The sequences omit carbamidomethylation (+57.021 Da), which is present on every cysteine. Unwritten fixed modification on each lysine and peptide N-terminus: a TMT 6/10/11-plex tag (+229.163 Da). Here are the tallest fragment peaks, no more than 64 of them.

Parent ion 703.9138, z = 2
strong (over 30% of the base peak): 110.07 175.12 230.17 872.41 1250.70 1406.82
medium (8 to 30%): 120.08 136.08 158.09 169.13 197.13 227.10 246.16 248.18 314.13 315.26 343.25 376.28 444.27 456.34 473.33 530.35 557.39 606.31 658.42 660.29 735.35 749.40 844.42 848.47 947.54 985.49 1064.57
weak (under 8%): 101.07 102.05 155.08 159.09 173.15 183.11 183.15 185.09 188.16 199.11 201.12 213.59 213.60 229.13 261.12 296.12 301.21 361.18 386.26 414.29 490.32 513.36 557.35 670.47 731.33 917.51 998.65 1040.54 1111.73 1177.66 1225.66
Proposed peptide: LFSGDVVLTAR
Confidence: firm, 99%
Also possible: -
Formula: C61[13C]4H108N15[15N]O18 | Calculated mass: 1405.8132 Da | Protein's organism: Homo sapiens | Observed mass: 1405.813 Da | Order not fixed by the main ion series: S3-D5, L8-T9
Fragment assignments:
120.08,imm(F)
158.09,y1-NH3
175.12,y1
229.13,y2-NH3
230.17,cleaved tag
246.16,y2
315.26,a1
343.25,b1
490.32,b2
658.42,y6
749.40,b5
848.47,b6
917.51,y9
947.54,b7
1064.57,y10
1406.82,prec

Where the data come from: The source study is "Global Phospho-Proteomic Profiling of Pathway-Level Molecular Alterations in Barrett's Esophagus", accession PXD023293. The sample was obtained from Homo sapiens. Sample conditions: material: esophageal biopsy; multiplexed: Barrett's esophagus, paired adjacent normal and non-Barrett's control biopsies. Enzyme used for proteolysis: trypsin. Recorded on Q Exactive HF-X. Note that fragments of known charge are reported as if singly charged.